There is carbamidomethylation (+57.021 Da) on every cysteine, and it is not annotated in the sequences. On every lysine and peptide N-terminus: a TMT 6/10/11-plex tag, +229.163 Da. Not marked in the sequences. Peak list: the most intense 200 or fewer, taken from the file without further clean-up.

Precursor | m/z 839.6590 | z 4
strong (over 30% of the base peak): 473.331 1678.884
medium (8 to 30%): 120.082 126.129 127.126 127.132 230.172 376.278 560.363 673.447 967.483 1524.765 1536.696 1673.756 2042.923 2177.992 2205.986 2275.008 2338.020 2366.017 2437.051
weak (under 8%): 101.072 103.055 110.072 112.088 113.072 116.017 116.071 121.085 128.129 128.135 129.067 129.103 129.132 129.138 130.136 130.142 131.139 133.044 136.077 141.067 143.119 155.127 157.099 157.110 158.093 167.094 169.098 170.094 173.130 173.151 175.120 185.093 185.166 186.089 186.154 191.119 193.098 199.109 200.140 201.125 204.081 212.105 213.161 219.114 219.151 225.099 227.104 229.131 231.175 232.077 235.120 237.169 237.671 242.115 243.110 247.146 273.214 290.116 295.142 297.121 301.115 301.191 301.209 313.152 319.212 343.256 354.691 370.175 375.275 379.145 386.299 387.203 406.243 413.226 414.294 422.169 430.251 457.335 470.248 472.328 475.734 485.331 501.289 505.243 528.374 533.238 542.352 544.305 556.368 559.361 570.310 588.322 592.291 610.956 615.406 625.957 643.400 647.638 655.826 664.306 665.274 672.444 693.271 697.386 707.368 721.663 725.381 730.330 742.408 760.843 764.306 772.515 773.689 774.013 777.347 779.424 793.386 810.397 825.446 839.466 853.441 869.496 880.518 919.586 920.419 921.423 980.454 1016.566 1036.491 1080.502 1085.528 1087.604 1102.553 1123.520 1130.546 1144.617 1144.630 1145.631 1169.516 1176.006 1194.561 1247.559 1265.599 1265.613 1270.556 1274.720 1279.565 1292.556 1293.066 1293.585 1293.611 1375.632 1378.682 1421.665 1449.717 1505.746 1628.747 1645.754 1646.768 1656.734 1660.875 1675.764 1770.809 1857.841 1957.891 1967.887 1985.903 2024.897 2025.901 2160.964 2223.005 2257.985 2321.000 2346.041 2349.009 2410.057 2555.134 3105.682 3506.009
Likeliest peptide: AEASHQNYYQDHPSQGYCAFVISPK (0.99)
Mods: only the fixed ones
Elemental formula: C144[13C]8H221N37[15N]2O45S
Theoretical neutral mass: 3354.6134 Da
Source protein: Peptide methionine sulfoxide reductase MsrA (msrA, Q0K7Y7)
Measured neutral mass: 3354.607 Da
Ion assignments:
y(2): 473.33
tag reporter: 126.13
tag reporter: 127.13
y(3): 560.36
tag reporter: 127.13
y(4): 673.45
y(1): 376.28
imm F: 120.08
tag ion: 230.17
b(18): 2366.02
b(17): 2205.99
b(16): 2042.92
a(17): 2177.99
b(11): 1536.70
a(18): 2338.02
b(12): 1673.76
b(19): 2437.05
b(7): 967.48
b(1): 301.21
b(6): 853.44
y(2)++: 237.17
imm H: 110.07
b(5): 725.38
b(8): 1130.55
a(12): 1645.75
b(15): 1985.90
b(4): 588.32
y(5): 772.52
tag reporter: 128.13
imm Y: 136.08
b(14): 1857.84
b(15)-H2O: 1967.89
a(8): 1102.55
imm C(cam): 133.04
a(5): 697.39
a(1): 273.21
tag reporter: 128.14
b(10): 1421.67
b(9): 1293.61
b(18)-NH3: 2349.01
b(3): 501.29
y(6): 919.59
b(20)++ iso1: 1293.07
b(16)-NH3: 2025.90
int. FV-CO: 219.15
a(12) iso1: 1646.77
b(2): 430.25
y(3)-H2O: 542.35
int. VI-CO: 185.17
y(2)++ iso1: 237.67
int. IS: 201.13
tag reporter: 129.13
imm Q: 101.07
int. CAF: 379.15
b(12)-NH3: 1656.73
int. CA: 232.08
tag ion iso1: 231.18
a(9): 1265.61
b(20)++: 1292.56
b(16)-H2O: 2024.90
int. FV: 247.15
tag reporter: 130.14
imm F iso1: 121.09
int. PS-CO: 157.10
int. CA-CO: 204.08
int. IS-CO: 173.13
int. PSQGY: 533.24
int. AF: 219.11
int. HP: 235.12
int. PS: 185.09
int. PSQG: 370.18
a(6): 825.45
int. PSQ: 313.15
tag reporter: 129.14
int. SH: 225.10
b(4)-H2O: 570.31
b(13): 1770.81
int. QG-CO: 158.09
int. VI: 213.16
b(5)-H2O: 707.37
int. PSQ-H2O: 295.14
tag reporter: 131.14
b(7)-NH3++: 475.73
int. QG: 186.09
int. AF-CO: 191.12
int. PSQGYC: 693.27
tag reporter: 130.14
b(14)-H2O++: 920.42
int. QN: 243.11

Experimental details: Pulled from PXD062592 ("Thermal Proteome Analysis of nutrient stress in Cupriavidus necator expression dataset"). Organism of origin: Cupriavidus necator H16. Conditions of this sample: strain: H16; material: cells. Proteolytic enzyme: trypsin. Run on Q Exactive. The software merged each recognised isotope cluster into one peak at charge 1.